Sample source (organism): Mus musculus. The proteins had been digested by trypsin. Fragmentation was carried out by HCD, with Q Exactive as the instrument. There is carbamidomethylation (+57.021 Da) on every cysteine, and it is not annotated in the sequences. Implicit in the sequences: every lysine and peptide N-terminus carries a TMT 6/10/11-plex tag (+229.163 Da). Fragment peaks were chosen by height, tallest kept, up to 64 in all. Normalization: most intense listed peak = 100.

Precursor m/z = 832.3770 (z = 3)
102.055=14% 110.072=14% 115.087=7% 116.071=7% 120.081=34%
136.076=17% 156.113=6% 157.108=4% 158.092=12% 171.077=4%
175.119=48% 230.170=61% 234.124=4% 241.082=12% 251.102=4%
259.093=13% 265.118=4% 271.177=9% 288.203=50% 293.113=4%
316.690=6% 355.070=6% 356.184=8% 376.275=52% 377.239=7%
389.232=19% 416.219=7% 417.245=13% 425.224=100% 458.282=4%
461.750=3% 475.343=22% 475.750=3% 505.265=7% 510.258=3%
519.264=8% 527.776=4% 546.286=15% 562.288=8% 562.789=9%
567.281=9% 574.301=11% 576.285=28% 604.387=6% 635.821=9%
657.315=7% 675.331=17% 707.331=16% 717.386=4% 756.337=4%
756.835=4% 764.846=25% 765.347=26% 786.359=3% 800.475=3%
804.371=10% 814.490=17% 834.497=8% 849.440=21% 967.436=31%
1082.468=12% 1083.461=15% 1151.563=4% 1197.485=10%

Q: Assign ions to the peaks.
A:
175.12,y1 +R
288.20,y2 +I
417.25,y3 +E
546.29,y4 +E
675.33,y5 +E
804.37,y6 +E
967.44,y7 +Y
1082.47,y8 +D
1197.49,y9 +D
377.24,b1 +F
849.44,b6
425.22,b6++
475.75,b7++ +T
519.26,b8++ +S
1151.56,b9 +N
576.29,b9++
707.33,b11++ +FD
764.85,b12++ +D
157.11,y1-H2O
158.09,y1-NH3
271.18,y2-NH3
657.32,y5-H2O
786.36,y6-H2O
717.39,b5-NH3
416.22,b6-H2O++
510.26,b8-H2O++
567.28,b9-H2O++
756.34,b12-NH3++
241.08,int EE-H2O
259.09,int EE
265.12,int YE-CO
293.11,int YE
102.06,imm E
120.08,imm F
136.08,imm Y
230.17,tag ion
756.84,b12-NH3++ 13C
765.35,b12++ 13C

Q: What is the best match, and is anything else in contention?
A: FRGSGDTSNFDDYEEEEIR, 0.99

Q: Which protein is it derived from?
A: cAMP-dependent protein kinase catalytic subunit beta (Prkacb, P68181), residues 319 to 337.